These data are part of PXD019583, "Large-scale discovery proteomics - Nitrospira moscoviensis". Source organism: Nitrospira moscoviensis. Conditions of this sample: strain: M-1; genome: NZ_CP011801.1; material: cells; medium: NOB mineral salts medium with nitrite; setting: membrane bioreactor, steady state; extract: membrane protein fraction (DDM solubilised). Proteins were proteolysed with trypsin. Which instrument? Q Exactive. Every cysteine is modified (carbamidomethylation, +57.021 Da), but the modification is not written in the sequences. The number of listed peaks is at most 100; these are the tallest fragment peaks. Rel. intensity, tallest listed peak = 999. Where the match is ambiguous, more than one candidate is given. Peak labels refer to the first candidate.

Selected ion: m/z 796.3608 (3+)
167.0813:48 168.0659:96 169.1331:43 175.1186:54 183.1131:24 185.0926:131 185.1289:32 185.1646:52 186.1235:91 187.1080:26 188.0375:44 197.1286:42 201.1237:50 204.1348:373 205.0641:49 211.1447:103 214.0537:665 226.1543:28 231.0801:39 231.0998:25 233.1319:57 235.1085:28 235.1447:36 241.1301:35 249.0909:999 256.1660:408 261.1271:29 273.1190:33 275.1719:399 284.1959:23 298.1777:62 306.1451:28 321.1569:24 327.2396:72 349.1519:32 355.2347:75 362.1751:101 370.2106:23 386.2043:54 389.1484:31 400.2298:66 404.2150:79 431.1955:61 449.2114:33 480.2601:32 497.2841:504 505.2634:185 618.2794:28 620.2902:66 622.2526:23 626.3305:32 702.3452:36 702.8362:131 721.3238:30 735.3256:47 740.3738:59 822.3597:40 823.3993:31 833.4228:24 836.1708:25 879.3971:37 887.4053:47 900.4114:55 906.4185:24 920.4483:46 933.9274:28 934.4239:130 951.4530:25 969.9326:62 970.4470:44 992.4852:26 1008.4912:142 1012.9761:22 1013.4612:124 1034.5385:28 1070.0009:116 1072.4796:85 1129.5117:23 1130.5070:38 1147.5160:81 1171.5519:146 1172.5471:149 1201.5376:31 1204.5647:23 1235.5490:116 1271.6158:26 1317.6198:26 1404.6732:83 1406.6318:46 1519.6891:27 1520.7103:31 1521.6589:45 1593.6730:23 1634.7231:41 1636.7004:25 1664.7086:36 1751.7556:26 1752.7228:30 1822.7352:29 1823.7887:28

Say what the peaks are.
{"y(2)+ +GK": 204.13, "y(3)+ +A": 275.17, "y(4)+ +E": 404.22, "y(5)+ +T": 505.26, "y(6)+ +D": 620.29, "y(7)+ +N[+0.9840]": 735.33, "y(8)+ +S": 822.36, "y(11)+ +PVE": 1147.52, "y(13)+ +TR": 1404.67, "y(13)++": 702.84, "y(14)+ +D": 1519.69, "y(18)++": 934.42, "y(19)++ +A": 969.93, "y(20)++ +S": 1013.46, "y(21)++ +I": 1070.00, "b(2)+ +TM[+15.9949]": 249.09, "b(3)+ +I": 362.18, "b(4)+ +S": 449.21, "y(2)-H2O+": 186.12, "y(2)-NH3+": 187.11, "y(4)-H2O+": 386.20, "y(11)-H2O+": 1129.51, "b(2)-CH4SO+": 185.09, "b(2)-H2O+": 231.08, "b(3)-CH4SO+": 298.18, "b(4)-H2O+": 431.20, "int(PV-CO)": 169.13, "int(IS-H2O)": 183.11, "int(PV)": 197.13, "int(IS)": 201.12, "int(TE)": 231.10, "int(M[+15.9949]I-CO)": 233.13, "int(YA)": 235.11, "int(M[+15.9949]I)": 261.13, "int(SAGG)": 273.12, "int(AGGY)": 349.15}

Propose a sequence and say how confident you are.
1. TM[+15.9949]ISAGGYADTRPVESN[+0.9840]DTEAGK [98%]